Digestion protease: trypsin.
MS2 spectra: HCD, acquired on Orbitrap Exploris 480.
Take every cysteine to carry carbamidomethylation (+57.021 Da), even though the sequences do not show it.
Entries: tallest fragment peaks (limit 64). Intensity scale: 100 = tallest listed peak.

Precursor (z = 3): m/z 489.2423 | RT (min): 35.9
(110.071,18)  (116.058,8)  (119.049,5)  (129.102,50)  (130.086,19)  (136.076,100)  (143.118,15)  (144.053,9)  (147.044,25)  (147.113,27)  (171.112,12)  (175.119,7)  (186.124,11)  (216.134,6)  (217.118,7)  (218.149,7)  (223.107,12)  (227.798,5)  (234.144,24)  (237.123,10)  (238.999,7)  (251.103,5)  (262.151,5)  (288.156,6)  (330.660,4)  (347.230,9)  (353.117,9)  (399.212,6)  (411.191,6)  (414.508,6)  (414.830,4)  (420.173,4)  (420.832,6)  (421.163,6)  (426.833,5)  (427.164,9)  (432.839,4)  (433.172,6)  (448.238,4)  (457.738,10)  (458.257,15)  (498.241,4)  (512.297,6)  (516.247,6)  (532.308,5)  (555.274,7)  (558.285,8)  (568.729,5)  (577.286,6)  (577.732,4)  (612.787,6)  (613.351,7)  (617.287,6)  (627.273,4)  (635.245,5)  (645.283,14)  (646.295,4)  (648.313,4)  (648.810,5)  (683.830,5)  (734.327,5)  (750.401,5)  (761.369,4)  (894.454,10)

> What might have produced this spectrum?
1) VAADNTGSHTLHSR (almost certain, 99%)

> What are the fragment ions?
110.071: imm H, 143.118: a2, 171.112: b2, 894.454: y8, 175.119: y1, 555.274: y10++, 613.351: y5, 512.297: y4, 612.787: y11++, 399.212: y3, 683.830: y13++, 262.151: y2, 648.810: y12++ isotope, 750.401: y6, 648.313: y12++, 646.295: b13++

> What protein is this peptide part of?
RELT-like protein 1 (Rell1, Q8K2J7), residues 27 to 40.

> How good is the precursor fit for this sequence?
Compared with the calculated m/z (489.2429), the error amounts to -1.3 ppm.

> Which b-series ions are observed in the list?
b2 and b13.